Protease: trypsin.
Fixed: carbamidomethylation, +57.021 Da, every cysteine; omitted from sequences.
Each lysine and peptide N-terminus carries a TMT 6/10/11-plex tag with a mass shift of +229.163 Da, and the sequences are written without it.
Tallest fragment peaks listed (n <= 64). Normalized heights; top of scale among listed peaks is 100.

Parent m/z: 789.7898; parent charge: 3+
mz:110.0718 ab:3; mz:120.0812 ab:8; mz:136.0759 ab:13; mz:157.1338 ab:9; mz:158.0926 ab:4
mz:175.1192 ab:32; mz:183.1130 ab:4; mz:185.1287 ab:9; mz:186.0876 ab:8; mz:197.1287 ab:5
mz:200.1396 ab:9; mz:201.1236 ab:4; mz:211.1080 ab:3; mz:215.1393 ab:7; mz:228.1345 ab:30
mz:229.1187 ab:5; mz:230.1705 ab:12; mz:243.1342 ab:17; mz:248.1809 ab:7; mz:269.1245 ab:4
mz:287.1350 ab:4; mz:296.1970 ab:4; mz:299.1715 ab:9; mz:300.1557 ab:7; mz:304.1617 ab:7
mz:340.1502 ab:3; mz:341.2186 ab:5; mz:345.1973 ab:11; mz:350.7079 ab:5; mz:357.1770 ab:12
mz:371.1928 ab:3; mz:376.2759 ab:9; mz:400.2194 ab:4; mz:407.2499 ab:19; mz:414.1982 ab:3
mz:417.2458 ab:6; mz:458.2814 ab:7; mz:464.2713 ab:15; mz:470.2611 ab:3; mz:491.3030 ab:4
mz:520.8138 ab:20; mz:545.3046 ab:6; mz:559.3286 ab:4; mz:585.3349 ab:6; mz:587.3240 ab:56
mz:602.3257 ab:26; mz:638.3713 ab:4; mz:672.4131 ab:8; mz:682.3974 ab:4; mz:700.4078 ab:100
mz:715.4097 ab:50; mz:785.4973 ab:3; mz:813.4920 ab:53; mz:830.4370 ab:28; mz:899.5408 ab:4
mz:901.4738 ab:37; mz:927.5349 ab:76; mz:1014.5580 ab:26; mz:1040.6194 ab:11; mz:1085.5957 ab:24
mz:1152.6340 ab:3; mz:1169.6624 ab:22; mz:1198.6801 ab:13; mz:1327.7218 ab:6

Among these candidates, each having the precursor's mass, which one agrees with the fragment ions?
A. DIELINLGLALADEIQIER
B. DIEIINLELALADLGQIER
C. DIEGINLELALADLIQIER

Result: B, DIEIINLELALADLGQIER.

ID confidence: fairly confident, 90%
Peaks accounted for: 157.1338 -> internal LA-CO, 158.0926 -> y1-NH3, 175.1192 -> y1, 185.1287 -> internal LA, 186.0876 -> internal GQ, 200.1396 -> internal IN-CO, 201.1236 -> internal DL-CO, 215.1393 -> internal IE-CO, 228.1345 -> internal IN, 229.1187 -> internal DL, 230.1705 -> intact tag, 243.1342 -> internal IE, 287.1350 -> y2-NH3, 299.1715 -> internal LGQ, 300.1557 -> internal LAD, 304.1617 -> y2, 341.2186 -> internal IIN, 345.1973 -> b1, 357.1770 -> internal NLE, 371.1928 -> internal QIE, 400.2194 -> y3-NH3, 414.1982 -> internal DLGQ, 417.2458 -> y3, 458.2814 -> b2, 470.2611 -> internal EIIN, 545.3046 -> y4, 559.3286 -> a3, 587.3240 -> b3, 602.3257 -> y5, 672.4131 -> a4, 682.3974 -> b4-H2O, 700.4078 -> b4, 715.4097 -> y6, 785.4973 -> a5, 813.4920 -> b5, 830.4370 -> y7, 899.5408 -> a6, 901.4738 -> y8, 927.5349 -> b6, 1014.5580 -> y9, 1040.6194 -> b7, 1085.5957 -> y10, 1152.6340 -> b8-NH3, 1169.6624 -> b8, 1198.6801 -> y11, 1327.7218 -> y12